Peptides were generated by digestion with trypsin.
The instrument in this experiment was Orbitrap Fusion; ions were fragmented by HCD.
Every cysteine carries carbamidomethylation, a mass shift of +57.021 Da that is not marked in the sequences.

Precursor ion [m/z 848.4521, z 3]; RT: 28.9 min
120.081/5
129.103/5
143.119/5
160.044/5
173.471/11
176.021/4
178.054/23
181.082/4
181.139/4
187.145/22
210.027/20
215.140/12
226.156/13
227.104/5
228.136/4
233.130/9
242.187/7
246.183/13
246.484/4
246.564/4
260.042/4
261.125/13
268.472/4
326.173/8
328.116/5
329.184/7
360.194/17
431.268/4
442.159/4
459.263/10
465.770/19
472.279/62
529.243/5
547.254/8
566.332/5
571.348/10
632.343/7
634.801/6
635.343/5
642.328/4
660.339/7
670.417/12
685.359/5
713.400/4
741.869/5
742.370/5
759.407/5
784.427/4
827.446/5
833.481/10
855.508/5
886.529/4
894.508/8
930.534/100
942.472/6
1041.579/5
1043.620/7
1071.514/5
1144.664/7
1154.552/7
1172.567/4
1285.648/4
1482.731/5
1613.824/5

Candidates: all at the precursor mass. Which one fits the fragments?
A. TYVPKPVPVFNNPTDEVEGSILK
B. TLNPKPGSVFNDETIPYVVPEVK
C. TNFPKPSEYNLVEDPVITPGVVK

B
b and y ions that find a matching peak: 1 for A, 14 for B and 2 for C.

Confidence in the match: 99%
Assignments: {"246.183": "y2", "472.279": "y4", "571.348": "y5", "670.417": "y6", "833.481": "y7", "930.534": "y8", "465.770": "y8++", "1043.620": "y9", "1144.664": "y10", "215.140": "b2", "329.184": "b3", "894.508": "b9", "1041.579": "b10", "1613.824": "b15", "129.103": "y1-H2O", "1482.731": "b14-H2O", "741.869": "b14-H2O++", "187.145": "a2", "226.156": "internal-PK", "227.104": "internal-PE", "228.136": "internal-LN", "233.130": "internal-PY-CO", "261.125": "internal-PY", "326.173": "internal-VPE", "360.194": "internal-PYV", "459.263": "internal-PYVV", "566.332": "internal-PKPGSV", "685.359": "internal-PYVVPE", "120.081": "immonium F", "742.370": "b14-H2O++ isotope"}